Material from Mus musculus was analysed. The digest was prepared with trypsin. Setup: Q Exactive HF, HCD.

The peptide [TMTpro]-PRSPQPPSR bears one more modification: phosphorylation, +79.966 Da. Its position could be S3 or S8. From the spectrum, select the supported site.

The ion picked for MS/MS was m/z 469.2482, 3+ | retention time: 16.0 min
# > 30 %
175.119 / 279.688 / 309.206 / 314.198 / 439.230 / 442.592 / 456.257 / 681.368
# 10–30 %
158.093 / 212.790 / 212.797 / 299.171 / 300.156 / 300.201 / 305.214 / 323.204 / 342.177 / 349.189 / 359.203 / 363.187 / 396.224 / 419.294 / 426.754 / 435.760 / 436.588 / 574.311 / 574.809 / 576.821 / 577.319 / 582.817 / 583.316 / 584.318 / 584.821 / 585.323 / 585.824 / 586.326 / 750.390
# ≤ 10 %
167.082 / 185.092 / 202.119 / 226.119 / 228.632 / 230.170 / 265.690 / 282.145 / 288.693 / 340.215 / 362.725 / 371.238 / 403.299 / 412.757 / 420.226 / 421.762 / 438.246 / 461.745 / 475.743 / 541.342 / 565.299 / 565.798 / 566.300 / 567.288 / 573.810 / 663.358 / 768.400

With the modification on S3 there is a fit to b3++ at 363.187, y4+ at 456.257 and y6+ at 681.368; with it on S8 there is not. [TMTpro]-PRS[Phospho]PQPPSR, with S3 as the site.

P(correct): 99%
Fragment annotation: {"y1-NH3+": 158.093, "internal PS-H2O": 167.082, "y1+": 175.119, "internal PS": 185.092, "internal PQ": 226.119, "y4++": 228.632, "b2++": 279.688, "internal PPS": 282.145, "tag ion": 305.214, "b3-H3PO4++": 314.198, "y3-NH3+": 342.177, "y3+": 359.203, "b4-H3PO4++": 362.725, "b3++": 363.187, "internal PQPP": 420.226, "b5-H3PO4++": 426.754, "precursor-H3PO4+++": 436.588, "y4-H2O+": 438.246, "y4-NH3+": 439.230, "y4+": 456.257, "b5++": 475.743, "b2-NH3+": 541.342, "y5-H2O+": 566.300, "y5-NH3+": 567.288, "y5+": 584.318, "y6-H2O+": 663.358, "y6+": 681.368, "y7-H3PO4+": 750.390}